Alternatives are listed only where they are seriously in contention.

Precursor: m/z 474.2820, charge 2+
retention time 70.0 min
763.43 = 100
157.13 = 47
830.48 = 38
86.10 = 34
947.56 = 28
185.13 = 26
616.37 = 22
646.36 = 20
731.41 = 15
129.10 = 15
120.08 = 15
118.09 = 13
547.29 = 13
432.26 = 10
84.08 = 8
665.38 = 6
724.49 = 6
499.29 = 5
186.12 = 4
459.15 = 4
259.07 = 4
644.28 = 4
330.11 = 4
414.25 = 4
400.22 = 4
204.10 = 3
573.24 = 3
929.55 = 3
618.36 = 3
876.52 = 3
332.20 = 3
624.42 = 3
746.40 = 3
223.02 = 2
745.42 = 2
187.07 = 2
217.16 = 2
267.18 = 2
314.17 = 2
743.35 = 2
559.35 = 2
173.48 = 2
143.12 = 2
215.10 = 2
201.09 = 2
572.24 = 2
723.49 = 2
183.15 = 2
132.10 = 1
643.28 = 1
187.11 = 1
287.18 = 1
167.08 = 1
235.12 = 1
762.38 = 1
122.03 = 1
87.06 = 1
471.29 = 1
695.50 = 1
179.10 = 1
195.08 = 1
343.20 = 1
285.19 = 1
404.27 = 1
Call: ALFGKVDVV - 0.99
Mods: none
Elemental formula: C45H74N10O12
Mass error: +0.7 ppm
From protein: Ankyrin repeat and sterile alpha motif domain-containing protein 1B (ANKS1B, Q7Z6G8)
Position in protein: 234-242
Organism: Homo sapiens
Observed mass: 946.549 Da
Residues whose order the peaks leave open: K5-D7
Ion assignments:
118.09,y1
217.16,y2
559.35,y5
616.37,y6
763.43,y7
876.52,y8
185.13,b2
332.20,b3
731.41,b7
830.48,b8
314.17,y3-H2O
745.42,y7-H2O
746.40,y7-NH3
157.13,a2
947.56,precursor
186.12,int. GK
187.11,int. VD-CO
215.10,int. VD
285.19,int. GKV
343.20,int. KVD
400.22,int. GKVD
432.26,int. FGKV
84.08,immonium K-NH3
86.10,immonium L/I
120.08,immonium F

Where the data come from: Sample organism: Homo sapiens. The sample: run type: fraction series; strain: SK-N-MC expressing HLA-A*02:01; material: cells; health: Ewing sarcoma; treatment: untreated; extract: HLA class I peptides (bb7.2 immunoprecipitation); fraction: 5. No protease step here; the peptides were measured undigested. Note that the instrument was Orbitrap Fusion.